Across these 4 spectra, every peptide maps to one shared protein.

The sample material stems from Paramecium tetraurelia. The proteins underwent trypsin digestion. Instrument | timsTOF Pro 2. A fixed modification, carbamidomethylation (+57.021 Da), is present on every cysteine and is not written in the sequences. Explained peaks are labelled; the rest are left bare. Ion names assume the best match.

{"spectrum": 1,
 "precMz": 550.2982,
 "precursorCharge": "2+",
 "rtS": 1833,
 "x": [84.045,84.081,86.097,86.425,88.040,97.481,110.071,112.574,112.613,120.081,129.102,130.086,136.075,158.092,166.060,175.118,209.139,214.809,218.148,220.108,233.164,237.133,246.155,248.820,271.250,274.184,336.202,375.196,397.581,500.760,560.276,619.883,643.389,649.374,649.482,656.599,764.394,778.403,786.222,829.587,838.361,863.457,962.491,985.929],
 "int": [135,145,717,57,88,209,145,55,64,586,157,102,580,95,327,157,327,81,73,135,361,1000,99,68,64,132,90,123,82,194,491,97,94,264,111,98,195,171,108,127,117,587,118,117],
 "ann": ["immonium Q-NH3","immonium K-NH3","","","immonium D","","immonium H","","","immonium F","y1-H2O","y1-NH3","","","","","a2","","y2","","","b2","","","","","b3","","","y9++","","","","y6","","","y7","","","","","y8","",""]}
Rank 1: VHVDFGQVAK
Reliability: almost certain, 99%
Runners-up: none in contention

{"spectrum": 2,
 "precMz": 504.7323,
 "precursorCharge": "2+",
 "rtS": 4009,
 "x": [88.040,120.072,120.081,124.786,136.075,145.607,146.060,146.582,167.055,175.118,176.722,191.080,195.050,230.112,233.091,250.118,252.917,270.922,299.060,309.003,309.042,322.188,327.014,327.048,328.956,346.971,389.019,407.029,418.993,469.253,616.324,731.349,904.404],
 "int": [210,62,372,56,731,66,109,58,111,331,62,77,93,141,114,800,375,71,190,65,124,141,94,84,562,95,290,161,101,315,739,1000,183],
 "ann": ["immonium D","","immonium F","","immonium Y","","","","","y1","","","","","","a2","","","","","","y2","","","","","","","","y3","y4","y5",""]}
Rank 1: NYDFFFR
Reliability: almost certain, 98%
Runners-up: none in contention

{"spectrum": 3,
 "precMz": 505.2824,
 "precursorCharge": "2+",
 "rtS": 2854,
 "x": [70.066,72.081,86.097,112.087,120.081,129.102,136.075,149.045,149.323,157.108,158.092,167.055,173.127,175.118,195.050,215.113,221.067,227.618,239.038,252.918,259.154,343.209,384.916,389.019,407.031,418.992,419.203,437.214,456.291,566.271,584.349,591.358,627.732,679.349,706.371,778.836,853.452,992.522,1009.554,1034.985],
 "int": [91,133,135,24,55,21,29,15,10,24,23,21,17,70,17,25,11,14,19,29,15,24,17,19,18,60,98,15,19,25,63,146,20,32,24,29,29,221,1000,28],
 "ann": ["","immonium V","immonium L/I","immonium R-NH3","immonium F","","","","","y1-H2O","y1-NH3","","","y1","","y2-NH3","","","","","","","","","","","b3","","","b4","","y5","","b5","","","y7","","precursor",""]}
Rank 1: RFDFLVGR
Reliability: almost certain, 99%
Runners-up: none in contention

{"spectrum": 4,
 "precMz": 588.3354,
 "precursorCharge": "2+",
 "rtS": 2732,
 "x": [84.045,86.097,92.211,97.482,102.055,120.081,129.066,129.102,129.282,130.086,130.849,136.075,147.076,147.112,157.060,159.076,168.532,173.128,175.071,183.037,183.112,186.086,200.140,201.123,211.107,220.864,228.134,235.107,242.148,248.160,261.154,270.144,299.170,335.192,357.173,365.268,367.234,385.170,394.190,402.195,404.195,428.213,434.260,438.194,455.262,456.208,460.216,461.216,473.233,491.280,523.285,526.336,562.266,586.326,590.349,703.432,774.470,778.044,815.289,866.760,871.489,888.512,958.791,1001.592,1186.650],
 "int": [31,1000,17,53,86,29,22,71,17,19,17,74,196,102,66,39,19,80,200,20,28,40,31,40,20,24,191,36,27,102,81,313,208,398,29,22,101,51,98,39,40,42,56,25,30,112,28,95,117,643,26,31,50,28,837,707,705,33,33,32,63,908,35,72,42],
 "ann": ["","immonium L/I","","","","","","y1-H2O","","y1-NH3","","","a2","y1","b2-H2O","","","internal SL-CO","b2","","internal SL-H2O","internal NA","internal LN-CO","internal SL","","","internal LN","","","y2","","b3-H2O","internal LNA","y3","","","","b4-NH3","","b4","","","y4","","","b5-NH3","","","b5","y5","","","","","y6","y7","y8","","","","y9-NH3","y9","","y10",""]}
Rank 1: SSLNALVGVSTK
Reliability: almost certain, 99%
Runners-up: none in contention

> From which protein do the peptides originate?
Chromosome undetermined scaffold_95, whole genome shotgun sequence (KdC3, Q3SE04).

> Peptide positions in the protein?
VHVDFGQVAK (86-95), RFDFLVGR (177-184), NYDFFFR (188-194), SSLNALVGVSTK (238-249).

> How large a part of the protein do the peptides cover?
Of the 311 residues in the protein, the peptides cover 37, or 12%.